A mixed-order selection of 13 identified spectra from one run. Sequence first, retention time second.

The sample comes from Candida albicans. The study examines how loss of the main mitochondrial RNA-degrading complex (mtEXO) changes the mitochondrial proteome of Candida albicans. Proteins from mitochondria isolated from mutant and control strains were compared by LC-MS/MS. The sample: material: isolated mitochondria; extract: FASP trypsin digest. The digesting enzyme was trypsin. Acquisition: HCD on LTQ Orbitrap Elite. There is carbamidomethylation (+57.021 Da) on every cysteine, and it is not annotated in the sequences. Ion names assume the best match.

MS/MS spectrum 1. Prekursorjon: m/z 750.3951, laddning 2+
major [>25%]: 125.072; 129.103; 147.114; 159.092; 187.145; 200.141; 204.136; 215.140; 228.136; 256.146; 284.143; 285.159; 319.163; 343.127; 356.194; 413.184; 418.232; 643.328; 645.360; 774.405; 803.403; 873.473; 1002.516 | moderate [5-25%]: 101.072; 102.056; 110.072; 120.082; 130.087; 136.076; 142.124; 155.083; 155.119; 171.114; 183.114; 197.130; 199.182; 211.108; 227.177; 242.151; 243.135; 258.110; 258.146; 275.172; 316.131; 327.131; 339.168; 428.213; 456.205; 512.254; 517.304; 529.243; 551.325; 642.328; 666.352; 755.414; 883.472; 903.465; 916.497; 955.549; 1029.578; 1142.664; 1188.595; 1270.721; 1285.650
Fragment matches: 147.114 [y1 +K] | 204.136 [y2 +G] | 319.163 [y3 +D] | 418.232 [y4 +V] | 517.304 [y5 +V] | 645.360 [y7 +GA] | 774.405 [y8 +E] | 873.473 [y9 +V] | 1002.516 [y10 +E] | 1188.595 [y11 +W] | 1285.650 [y12 +P] | 643.328 [y12++] | 215.140 [b2 +IT] | 129.103 [y1-H2O] | 130.087 [y1-NH3] | 197.130 [b2-H2O] | 187.145 [a2] | 258.110 [int EGA] | 413.184 [int PWE] | 512.254 [int PWEV] | 102.056 [imm. E] | 159.092 [imm. W]
Leading candidate: ITPWEVEGAVVDGK, almost certain
Probably mixed in: NLGALLLHDYIQK [z=2] - 228.136 [b2] | 275.172 [y2] | 285.159 [b3] | 356.194 [b4] | 551.325 [y4] | 666.352 [y5] | 916.497 [y7] | 1029.578 [y8] | 1142.664 [y9] | 1270.721 [y11]
Eluted at 110.1 min

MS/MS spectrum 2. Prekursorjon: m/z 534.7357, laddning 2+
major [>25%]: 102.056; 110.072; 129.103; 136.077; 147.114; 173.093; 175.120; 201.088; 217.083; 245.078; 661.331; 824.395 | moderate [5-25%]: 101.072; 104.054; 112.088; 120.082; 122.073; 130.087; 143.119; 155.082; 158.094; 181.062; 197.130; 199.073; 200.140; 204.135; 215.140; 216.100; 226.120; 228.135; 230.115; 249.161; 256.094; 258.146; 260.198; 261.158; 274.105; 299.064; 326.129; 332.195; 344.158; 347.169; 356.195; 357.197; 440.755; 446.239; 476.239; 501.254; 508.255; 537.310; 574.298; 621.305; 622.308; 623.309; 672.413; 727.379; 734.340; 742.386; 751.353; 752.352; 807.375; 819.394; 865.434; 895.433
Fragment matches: 175.120 [y1 +R] | 347.169 [y3 +GD] | 446.239 [y4 +V] | 574.298 [y5 +Q] | 661.331 [y6 +S] | 824.395 [y7 +Y] | 245.078 [b2 +DE] | 158.094 [y1-NH3] | 807.375 [y7-NH3] | 217.083 [a2] | 101.072 [imm. Q] | 102.056 [imm. E] | 112.088 [imm. R-NH3] | 136.077 [imm. Y]
Leading candidate: DEYSQVGDR, almost certain
Eluted at 28.9 min

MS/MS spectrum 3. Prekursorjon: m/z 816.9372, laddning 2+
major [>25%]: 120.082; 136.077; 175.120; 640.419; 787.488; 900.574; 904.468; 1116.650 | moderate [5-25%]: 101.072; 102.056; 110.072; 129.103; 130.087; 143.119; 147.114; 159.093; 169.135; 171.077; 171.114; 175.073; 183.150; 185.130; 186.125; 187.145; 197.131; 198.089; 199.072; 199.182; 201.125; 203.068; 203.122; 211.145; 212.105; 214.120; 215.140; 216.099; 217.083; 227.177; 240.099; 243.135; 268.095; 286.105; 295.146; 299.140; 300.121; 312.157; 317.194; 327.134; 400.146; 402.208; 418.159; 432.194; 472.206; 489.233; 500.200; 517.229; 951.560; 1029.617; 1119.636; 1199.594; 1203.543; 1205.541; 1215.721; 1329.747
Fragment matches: 175.120 [y1 +R] | 317.194 [y3 +AA] | 640.419 [y6 +PII] | 787.488 [y7 +F] | 900.574 [y8 +L] | 1029.617 [y9 +E] | 1116.650 [y10 +S] | 1215.721 [y11 +V] | 203.068 [b2 +DS] | 418.159 [b4 +TN] | 517.229 [b5 +V] | 286.105 [b3-H2O] | 400.146 [b4-H2O] | 500.200 [b5-NH3] | 175.073 [a2] | 489.233 [a5] | 183.150 [int PI-CO] | 185.130 [int IA] | 186.125 [int NV-CO] | 198.089 [int TN-H2O] | 199.072 [int SE-H2O] | 199.182 [int II-CO] | 211.145 [int PI] | 214.120 [int NV] | 215.140 [int EL-CO] | 216.099 [int TN] | 217.083 [int SE] | 227.177 [int II] | 243.135 [int EL] | 102.056 [imm. E] | 120.082 [imm. F]
Leading candidate: DSTNVSELFPIIAAR, almost certain
Eluted at 140.2 min

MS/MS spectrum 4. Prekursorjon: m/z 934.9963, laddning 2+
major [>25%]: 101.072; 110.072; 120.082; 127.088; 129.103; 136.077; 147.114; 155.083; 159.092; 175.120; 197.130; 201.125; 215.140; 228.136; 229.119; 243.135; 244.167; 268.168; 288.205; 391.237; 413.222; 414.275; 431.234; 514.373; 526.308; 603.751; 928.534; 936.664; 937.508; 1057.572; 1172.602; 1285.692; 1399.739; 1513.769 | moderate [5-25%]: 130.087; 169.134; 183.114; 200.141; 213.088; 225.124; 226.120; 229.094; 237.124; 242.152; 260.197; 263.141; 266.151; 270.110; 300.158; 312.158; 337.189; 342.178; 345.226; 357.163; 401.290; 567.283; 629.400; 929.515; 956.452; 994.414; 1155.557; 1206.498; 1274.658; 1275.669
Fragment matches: 175.120 [y1 +R] | 288.205 [y2 +L] | 401.290 [y3 +L] | 514.373 [y4 +L] | 629.400 [y5 +D] | 928.534 [y8 +NNA] | 1057.572 [y9 +E] | 1172.602 [y10 +D] | 1285.692 [y11 +L] | 1399.739 [y12 +N] | 1513.769 [y13 +N] | 243.135 [b2 +EL] | 1155.557 [y10-NH3] | 225.124 [b2-H2O] | 567.283 [b5-NH3] | 215.140 [a2] | 300.158 [int ADL] | 342.178 [int INN]
Leading candidate: ELINNLDENNADLLLR, almost certain
Eluted at 116.9 min

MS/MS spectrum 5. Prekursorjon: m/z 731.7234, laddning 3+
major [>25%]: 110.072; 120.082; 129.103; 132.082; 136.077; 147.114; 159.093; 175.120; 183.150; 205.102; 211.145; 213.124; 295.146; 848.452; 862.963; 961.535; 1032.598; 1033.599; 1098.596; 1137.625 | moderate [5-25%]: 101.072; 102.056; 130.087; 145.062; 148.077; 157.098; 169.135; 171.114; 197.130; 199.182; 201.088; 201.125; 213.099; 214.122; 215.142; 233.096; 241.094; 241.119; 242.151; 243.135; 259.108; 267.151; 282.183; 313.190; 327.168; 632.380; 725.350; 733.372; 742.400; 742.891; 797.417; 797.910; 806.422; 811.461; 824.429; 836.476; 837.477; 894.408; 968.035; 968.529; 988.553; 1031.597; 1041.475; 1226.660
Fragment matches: 175.120 [y1 +R] | 632.380 [y6] | 848.452 [y8 +SE] | 961.535 [y9 +L] | 1098.596 [y10 +H] | 1226.660 [y11 +Q] | 742.400 [y13++ +AW] | 806.422 [y14++ +Q] | 862.963 [y15++ +I] | 968.035 [y17++ +PI] | 145.062 [b2 +SG] | 259.108 [b3 +N] | 797.417 [y14-H2O++] | 797.910 [y14-NH3++] | 241.094 [b3-H2O] | 313.190 [int IQA] | 101.072 [imm. Q] | 102.056 [imm. E] | 110.072 [imm. H] | 159.093 [imm. W] | 968.529 [y17++ isotope]
Leading candidate: SGNPIIQAWQHLSETGSVLR, almost certain
Eluted at 151.9 min

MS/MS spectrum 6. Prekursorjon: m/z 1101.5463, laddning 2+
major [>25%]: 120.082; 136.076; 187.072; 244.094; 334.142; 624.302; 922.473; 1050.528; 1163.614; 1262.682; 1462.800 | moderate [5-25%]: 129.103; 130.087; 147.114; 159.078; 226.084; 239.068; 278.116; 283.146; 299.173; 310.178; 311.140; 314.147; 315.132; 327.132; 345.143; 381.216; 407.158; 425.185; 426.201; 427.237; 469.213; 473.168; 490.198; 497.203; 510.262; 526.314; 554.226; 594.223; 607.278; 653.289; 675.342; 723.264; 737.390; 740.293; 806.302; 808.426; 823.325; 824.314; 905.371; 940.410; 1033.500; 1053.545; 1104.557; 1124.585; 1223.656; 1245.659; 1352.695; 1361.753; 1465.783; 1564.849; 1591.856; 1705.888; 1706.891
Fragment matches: 147.114 [y1 +K] | 310.178 [y2 +Y] | 381.216 [y3 +A] | 510.262 [y4 +E] | 624.302 [y5 +N] | 737.390 [y6 +I] | 808.426 [y7 +A] | 922.473 [y8 +N] | 1050.528 [y9 +Q] | 1163.614 [y10 +L] | 1262.682 [y11 +V] | 1361.753 [y12 +V] | 1462.800 [y13 +T] | 1591.856 [y14 +E] | 1705.888 [y15 +N] | 187.072 [b2 +GE] | 334.142 [b3 +F] | 497.203 [b4 +Y] | 740.293 [b6 +NE] | 940.410 [b8 +TV] | 129.103 [y1-H2O] | 130.087 [y1-NH3] | 607.278 [y5-NH3] | 1033.500 [y9-NH3] | 1245.659 [y11-NH3] | 594.223 [b5-NH3] | 723.264 [b6-NH3] | 823.325 [b7-H2O] | 824.314 [b7-NH3] | 159.078 [a2] | 469.213 [a4] | 226.084 [int NE-H2O] | 244.094 [int NE] | 278.116 [int YN] | 283.146 [int FY-CO] | 299.173 [int NAI] | 311.140 [int FY] | 314.147 [int QNA] | 315.132 [int NEA] | 327.132 [int NET-H2O] | 345.143 [int NET] | 407.158 [int YNE] | 425.185 [int FYN] | 554.226 [int EFYN] | 120.082 [imm. F] | 136.076 [imm. Y] | 1706.891 [y15 isotope]
Leading candidate: GEFYNETVVLQNAINEAYK, almost certain
Eluted at 138.7 min

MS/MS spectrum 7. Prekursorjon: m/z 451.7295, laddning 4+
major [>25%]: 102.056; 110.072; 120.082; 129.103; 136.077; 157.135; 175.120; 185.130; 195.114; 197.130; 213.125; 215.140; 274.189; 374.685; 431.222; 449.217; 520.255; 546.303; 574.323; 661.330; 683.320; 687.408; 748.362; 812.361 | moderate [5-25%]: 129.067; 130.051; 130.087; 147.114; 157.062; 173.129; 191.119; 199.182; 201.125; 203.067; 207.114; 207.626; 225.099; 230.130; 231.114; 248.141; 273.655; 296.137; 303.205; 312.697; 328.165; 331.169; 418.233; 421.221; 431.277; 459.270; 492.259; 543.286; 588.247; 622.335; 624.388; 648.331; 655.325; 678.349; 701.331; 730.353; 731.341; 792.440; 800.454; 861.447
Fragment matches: 175.120 [y1 +R] | 431.277 [y3 +QK] | 546.303 [y4 +D] | 273.655 [y4++] | 661.330 [y5 +D] | 331.169 [y5++] | 748.362 [y6 +S] | 374.685 [y6++] | 861.447 [y7 +L] | 701.331 [b6] | 207.626 [y3-NH3++] | 730.353 [y6-H2O] | 731.341 [y6-NH3] | 543.286 [y9-H2O++] | 449.217 [b4-H2O] | 520.255 [b5-H2O] | 683.320 [b6-H2O] | 812.361 [b7-H2O] | 102.056 [a1] | 215.140 [a2] | 173.129 [int LS-CO] | 201.125 [int LS] | 203.067 [int SD] | 225.099 [int SH] | 296.137 [int SHA] | 110.072 [imm. H] | 136.077 [imm. Y]
Leading candidate: ELSHAYEILSDDQKR, almost certain
Eluted at 57.5 min

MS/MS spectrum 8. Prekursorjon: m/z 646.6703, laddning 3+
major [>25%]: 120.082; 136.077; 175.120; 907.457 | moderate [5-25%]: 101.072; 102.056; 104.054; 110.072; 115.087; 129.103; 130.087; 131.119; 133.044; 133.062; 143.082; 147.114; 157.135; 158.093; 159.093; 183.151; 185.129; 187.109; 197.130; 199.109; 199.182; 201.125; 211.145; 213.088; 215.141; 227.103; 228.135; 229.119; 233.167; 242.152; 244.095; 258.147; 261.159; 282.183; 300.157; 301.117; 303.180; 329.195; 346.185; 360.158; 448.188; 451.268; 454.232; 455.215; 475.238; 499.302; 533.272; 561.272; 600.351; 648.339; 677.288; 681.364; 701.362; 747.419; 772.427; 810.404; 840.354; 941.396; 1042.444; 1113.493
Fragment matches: 175.120 [y1 +R] | 346.185 [y3 +GN] | 677.288 [y6 +SDE] | 840.354 [y7 +Y] | 941.396 [y8 +T] | 1042.444 [y9 +T] | 1113.493 [y10 +A] | 185.129 [b2 +LA] | 300.157 [b3 +D] | 158.093 [y1-NH3] | 157.135 [a2] | 102.056 [imm. E] | 136.077 [imm. Y]
Leading candidate: LADILSVLATTYSDEGNR, almost certain
Probably mixed in: DQGFLPDFLPETEYIR [z=3] - 244.095 [b2] | 301.117 [b3] | 448.188 [b4] | 451.268 [y3] | 561.272 [b5] | 681.364 [y5] | 810.404 [y6] | 907.457 [y7]
Eluted at 154.9 min

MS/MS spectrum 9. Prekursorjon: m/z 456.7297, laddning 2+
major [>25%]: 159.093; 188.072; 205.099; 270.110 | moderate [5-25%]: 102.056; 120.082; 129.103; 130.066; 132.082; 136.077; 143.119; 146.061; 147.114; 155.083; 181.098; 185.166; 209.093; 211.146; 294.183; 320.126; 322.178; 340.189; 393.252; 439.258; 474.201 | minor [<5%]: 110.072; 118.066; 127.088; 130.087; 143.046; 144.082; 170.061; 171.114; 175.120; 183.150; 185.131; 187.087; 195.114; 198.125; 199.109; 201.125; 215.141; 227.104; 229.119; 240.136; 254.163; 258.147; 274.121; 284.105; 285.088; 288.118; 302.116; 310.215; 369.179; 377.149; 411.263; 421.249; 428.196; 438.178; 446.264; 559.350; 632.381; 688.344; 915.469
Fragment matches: 205.099 [y1 +W] | 320.126 [y2 +D] | 377.149 [y3 +G] | 474.201 [y4 +P] | 227.104 [b2 +EP] | 340.189 [b3 +L] | 439.258 [b4 +V] | 187.087 [y1-H2O] | 302.116 [y2-H2O] | 209.093 [b2-H2O] | 322.178 [b3-H2O] | 421.249 [b4-H2O] | 102.056 [a1] | 199.109 [a2] | 411.263 [a4] | 270.110 [int PGD] | 310.215 [int PLV] | 369.179 [int VPGD] | 159.093 [imm. W]
Leading candidate: EPLVPGDW, almost certain
Eluted at 112.6 min

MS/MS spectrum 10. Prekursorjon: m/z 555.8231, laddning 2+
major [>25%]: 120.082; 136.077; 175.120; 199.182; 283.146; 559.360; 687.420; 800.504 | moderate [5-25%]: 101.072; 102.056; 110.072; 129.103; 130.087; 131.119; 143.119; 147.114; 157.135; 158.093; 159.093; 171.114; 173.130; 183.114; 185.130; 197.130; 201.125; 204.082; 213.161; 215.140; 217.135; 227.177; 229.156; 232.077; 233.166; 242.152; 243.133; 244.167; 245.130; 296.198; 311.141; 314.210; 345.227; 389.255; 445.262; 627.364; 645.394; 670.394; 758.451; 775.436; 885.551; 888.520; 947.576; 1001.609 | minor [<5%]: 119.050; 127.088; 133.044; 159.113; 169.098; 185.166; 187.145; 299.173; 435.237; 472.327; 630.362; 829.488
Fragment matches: 175.120 [y1 +R] | 389.255 [y3 +TL] | 559.360 [y5 +GI] | 687.420 [y6 +Q] | 800.504 [y7 +L] | 947.576 [y8 +F] | 311.141 [b2 +YF] | 158.093 [y1-NH3] | 670.394 [y6-NH3] | 283.146 [a2] | 143.119 [int GI-CO] | 171.114 [int GI] | 187.145 [int IT-CO] | 197.130 [int IT-H2O] | 215.140 [int IT] | 242.152 [int LQ] | 299.173 [int LQG] | 101.072 [imm. Q] | 120.082 [imm. F] | 136.077 [imm. Y]
Leading candidate: YFLQGITLR, almost certain
Eluted at 111.0 min

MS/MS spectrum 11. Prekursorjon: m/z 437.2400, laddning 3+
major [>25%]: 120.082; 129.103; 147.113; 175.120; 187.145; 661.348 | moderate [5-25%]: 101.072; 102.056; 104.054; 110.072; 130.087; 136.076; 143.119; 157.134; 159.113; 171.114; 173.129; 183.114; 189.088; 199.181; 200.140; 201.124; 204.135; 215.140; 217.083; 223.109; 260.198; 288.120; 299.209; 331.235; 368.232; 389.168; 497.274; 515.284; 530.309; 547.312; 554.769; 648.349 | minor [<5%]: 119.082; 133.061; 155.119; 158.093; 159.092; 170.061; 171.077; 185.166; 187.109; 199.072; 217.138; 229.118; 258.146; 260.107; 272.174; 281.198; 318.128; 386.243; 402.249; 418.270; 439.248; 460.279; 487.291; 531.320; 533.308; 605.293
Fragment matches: 147.113 [y1 +K] | 260.198 [y2 +I] | 331.235 [y3 +A] | 460.279 [y4 +E] | 547.312 [y5 +S] | 200.140 [b2 +KA] | 299.209 [b3 +V] | 386.243 [b4 +S] | 515.284 [b5 +E] | 258.146 [b5++] | 129.103 [y1-H2O] | 130.087 [y1-NH3] | 183.114 [b2-NH3] | 281.198 [b3-H2O] | 368.232 [b4-H2O] | 497.274 [b5-H2O] | 487.291 [a5] | 288.120 [int SEA] | 318.128 [int TSE] | 389.168 [int TSEA] | 102.056 [imm. E] | 120.082 [imm. F]
Leading candidate: KAVSEFTSEAIK, almost certain
Eluted at 45.0 min

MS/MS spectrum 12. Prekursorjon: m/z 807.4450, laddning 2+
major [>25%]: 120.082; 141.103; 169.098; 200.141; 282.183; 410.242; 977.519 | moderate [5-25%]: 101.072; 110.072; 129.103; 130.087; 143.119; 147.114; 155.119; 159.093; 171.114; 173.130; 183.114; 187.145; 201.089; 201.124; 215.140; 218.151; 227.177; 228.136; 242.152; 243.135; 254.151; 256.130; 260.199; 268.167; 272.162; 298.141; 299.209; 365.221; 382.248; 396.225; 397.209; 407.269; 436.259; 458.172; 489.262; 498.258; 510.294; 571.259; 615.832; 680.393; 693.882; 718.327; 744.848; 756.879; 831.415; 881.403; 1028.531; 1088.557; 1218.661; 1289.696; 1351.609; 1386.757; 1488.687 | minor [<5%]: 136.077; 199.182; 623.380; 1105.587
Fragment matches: 147.114 [y1 +K] | 260.199 [y2 +I] | 407.269 [y3 +F] | 680.393 [y5 +CI] | 977.519 [y8 +PAE] | 489.262 [y8++] | 1105.587 [y9 +Q] | 1218.661 [y10 +L] | 1289.696 [y11 +A] | 1386.757 [y12 +P] | 693.882 [y12++] | 228.136 [b2 +NI] | 396.225 [b4 +PA] | 129.103 [y1-H2O] | 130.087 [y1-NH3] | 1088.557 [y9-NH3] | 200.141 [a2] | 282.183 [int IPA] | 298.141 [int PAE] | 410.242 [int PALQ] | 458.172 [int PAEC] | 571.259 [int PAECI] | 718.327 [int PAECIF] | 101.072 [imm. Q] | 120.082 [imm. F]
Leading candidate: NIPALQPAECIFIK, almost certain
Eluted at 121.2 min

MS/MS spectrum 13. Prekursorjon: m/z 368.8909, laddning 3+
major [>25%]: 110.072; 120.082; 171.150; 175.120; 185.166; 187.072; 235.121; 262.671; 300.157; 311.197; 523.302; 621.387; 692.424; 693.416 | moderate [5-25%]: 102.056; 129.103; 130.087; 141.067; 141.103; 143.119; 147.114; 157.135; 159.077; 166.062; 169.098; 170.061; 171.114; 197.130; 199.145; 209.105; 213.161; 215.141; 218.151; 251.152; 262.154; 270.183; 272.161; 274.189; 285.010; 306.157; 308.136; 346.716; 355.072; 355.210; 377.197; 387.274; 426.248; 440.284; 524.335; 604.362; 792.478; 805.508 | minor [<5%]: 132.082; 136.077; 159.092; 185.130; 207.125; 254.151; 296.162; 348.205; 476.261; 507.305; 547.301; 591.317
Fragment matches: 175.120 [y1 +R] | 274.189 [y2 +V] | 387.274 [y3 +L] | 524.335 [y4 +H] | 262.671 [y4++] | 621.387 [y5 +P] | 311.197 [y5++] | 692.424 [y6 +A] | 346.716 [y6++] | 805.508 [y7 +I] | 171.114 [b2 +LG] | 300.157 [b3 +E] | 507.305 [y4-NH3] | 604.362 [y5-NH3] | 143.119 [a2] | 272.161 [a3] | 141.103 [int AP-CO] | 157.135 [int IA-CO] | 159.077 [int GE-CO] | 169.098 [int AP] | 185.130 [int IA] | 185.166 [int LV-CO] | 187.072 [int GE] | 207.125 [int PH-CO] | 213.161 [int LV] | 235.121 [int PH] | 251.152 [int HL] | 306.157 [int APH] | 348.205 [int PHL] | 102.056 [imm. E] | 110.072 [imm. H]
Leading candidate: LGEIAPHLVR, almost certain
Probably mixed in: VVLVGLPAHAK [z=3] - 147.114 [y1] | 199.145 [b2] | 218.151 [y2] | 355.210 [y3] | 426.248 [y4] | 523.302 [y5] | 792.478 [y8]
Eluted at 54.8 min